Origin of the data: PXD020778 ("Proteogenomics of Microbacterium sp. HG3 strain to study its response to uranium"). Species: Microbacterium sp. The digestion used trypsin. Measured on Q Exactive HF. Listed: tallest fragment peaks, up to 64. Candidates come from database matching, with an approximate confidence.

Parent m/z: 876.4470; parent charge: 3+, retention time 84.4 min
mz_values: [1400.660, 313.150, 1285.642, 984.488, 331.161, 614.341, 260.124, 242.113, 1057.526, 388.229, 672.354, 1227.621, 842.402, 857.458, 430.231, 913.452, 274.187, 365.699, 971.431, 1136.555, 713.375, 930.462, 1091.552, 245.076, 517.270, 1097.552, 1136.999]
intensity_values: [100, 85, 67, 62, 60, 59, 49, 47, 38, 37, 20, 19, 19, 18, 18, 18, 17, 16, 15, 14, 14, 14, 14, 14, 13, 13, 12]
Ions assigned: b14 1400.660; b4-H2O 313.150; b13 1285.642; y9-NH3 984.488; b4 331.161; y11²⁺ 614.341; b3 260.124; b3-H2O 242.113; b11 1057.526; y3 388.229; y7-NH3 842.402; b9 857.458; b5 430.231; y8-NH3 913.452; y2 274.187; y6²⁺ 365.699; y6-NH3 713.375; y8 930.462; y4 517.270; y10-NH3 1097.552
Proposed sequence: SATAVAEARAEIDDLLAAEGRENVR
ID confidence: 90%
Modifications: none
Elemental formula: C108H183N35O41
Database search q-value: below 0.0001
Observed mass: 2626.319 Da
Residues whose order the peaks leave open: S1-T3, A6-R9, A10-E11, I12-D13, L15-A17, A18-E19, G20-R21, V24-R25